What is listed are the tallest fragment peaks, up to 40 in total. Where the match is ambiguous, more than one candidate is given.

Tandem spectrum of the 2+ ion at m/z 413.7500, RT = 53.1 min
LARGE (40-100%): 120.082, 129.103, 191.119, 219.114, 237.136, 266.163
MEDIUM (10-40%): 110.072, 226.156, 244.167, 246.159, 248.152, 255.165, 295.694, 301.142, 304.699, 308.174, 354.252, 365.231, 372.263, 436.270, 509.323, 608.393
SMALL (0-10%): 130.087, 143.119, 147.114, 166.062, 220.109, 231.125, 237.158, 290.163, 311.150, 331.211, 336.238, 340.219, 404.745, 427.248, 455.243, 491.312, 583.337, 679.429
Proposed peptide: FAVHKPK - 0.90
Mods: none
Molecular formula: C40H63N11O8
Calculated mass: 825.4861 Da
Matched intensity: 86%
Bonds covered: 6 of 6
Protein's organism: Homo sapiens
Measured neutral mass: 825.485 Da
Peak annotations: imm(H) = 110.072 | imm(F) = 120.082 | y(1)-H2O = 129.103 | y(1)-NH3 = 130.087 | y(1) = 147.114 | a(2) = 191.119 | b(2) = 219.114 | y(2)-H2O = 226.156 | int VH = 237.136 | y(2) = 244.167 | y(4)^2 = 255.165 | int HK = 266.163 | y(5)^2 = 304.699 | int AVH = 308.174 | y(6)^2 = 340.219 | y(3)-H2O = 354.252 | int VHK = 365.231 | y(3) = 372.263 | precursor-H2O^2 = 404.745 | a(4) = 427.248 | int AVHK = 436.270 | b(4) = 455.243 | y(4)-H2O = 491.312 | y(4) = 509.323 | b(5) = 583.337 | y(5) = 608.393 | y(6) = 679.429

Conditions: Sample organism: Homo sapiens. Method used for fragmentation: HCD.